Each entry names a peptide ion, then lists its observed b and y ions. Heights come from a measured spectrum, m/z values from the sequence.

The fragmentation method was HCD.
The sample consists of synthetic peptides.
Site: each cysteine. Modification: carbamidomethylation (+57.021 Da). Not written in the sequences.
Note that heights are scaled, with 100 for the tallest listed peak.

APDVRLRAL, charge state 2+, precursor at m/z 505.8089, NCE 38
132.1019 <5> "y1+"
169.0972 <4> "b2+"
203.1390 <3> "y2+"
270.1505 <3> "b5++"
284.1241 <4> "b3+"
314.7163 <2> "y5++"
359.2401 <4> "y3+"
364.2505 <100> "y6++"
383.1925 <4> "b4+"
404.7430 <7> "b7++"
421.7640 <7> "y7++"
472.3242 <11> "y4+"
539.2936 <3> "b5+"
628.4253 <1> "y5+"
727.4937 <1> "y6+"
808.4788 <1> "b7+"
842.5207 <2> "y7+"
939.5734 <1> "y8+"

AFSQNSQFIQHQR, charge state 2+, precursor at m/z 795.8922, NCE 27
175.1190 <22> "y1+"
219.1128 <28> "b2+"
303.1775 <40> "y2+"
306.1448 <9> "b3+"
434.2034 <6> "b4+"
440.2365 <54> "y3+"
522.2727 <5> "y8++"
548.2463 <10> "b5+"
568.2950 <72> "y4+"
579.2941 <11> "y9++"
635.2784 <9> "b6+"
643.3234 <20> "y10++"
681.3791 <39> "y5+"
686.8395 <100> "y11++"
760.3737 <20> "y12++"
763.3369 <6> "b7+"
828.4475 <54> "y6+"
910.4053 <6> "b8+"
956.5061 <33> "y7+"
1023.4894 <6> "b9+"
1043.5381 <46> "y8+"
1151.5480 <4> "b10+"
1157.5811 <56> "y9+"
1285.6396 <6> "y10+"
1288.6069 <11> "b11+"
1372.6716 <23> "y11+"
1416.6655 <9> "b12+"

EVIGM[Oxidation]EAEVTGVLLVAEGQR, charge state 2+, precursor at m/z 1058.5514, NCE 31
175.1190 <16> "y1+"
229.1183 <22> "b2+"
360.1990 <27> "y3+"
399.2238 <4> "b4+"
489.2416 <23> "y4+"
546.2592 <5> "b5+"
560.2787 <80> "y5+"
659.3471 <43> "y6+"
675.3018 <6> "b6+"
746.3389 <19> "b7+"
772.4312 <34> "y7+"
875.3815 <6> "b8+"
885.5153 <61> "y8+"
974.4500 <6> "b9+"
984.5837 <13> "y9+"
1041.6051 <56> "y10+"
1142.6528 <100> "y11+"
1241.7212 <42> "y12+"
1370.7638 <32> "y13+"
1441.8009 <28> "y14+"
1570.8435 <14> "y15+"